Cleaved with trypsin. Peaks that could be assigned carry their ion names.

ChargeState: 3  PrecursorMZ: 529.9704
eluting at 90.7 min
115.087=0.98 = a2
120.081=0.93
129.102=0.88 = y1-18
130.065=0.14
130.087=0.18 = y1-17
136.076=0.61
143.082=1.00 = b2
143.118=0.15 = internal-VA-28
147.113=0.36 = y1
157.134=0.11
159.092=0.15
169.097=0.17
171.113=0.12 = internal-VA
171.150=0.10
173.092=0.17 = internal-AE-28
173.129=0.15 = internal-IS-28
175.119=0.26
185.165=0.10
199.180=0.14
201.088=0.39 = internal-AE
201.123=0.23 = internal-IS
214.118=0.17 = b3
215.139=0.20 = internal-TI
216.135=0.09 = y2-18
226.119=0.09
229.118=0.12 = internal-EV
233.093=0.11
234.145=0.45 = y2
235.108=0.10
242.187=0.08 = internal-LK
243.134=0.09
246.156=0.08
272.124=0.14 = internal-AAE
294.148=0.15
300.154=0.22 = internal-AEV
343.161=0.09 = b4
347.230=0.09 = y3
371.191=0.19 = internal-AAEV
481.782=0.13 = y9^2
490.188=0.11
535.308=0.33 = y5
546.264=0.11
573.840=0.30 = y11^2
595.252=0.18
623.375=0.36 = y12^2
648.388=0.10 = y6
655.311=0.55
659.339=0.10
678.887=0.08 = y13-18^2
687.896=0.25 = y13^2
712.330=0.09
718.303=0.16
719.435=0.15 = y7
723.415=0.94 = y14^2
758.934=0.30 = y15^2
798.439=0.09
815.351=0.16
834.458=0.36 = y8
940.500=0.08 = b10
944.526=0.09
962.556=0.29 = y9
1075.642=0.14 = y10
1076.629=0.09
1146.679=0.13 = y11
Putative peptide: AAAEVALKDAISTISK (firm)
Calculated mass: 1586.8879 Da
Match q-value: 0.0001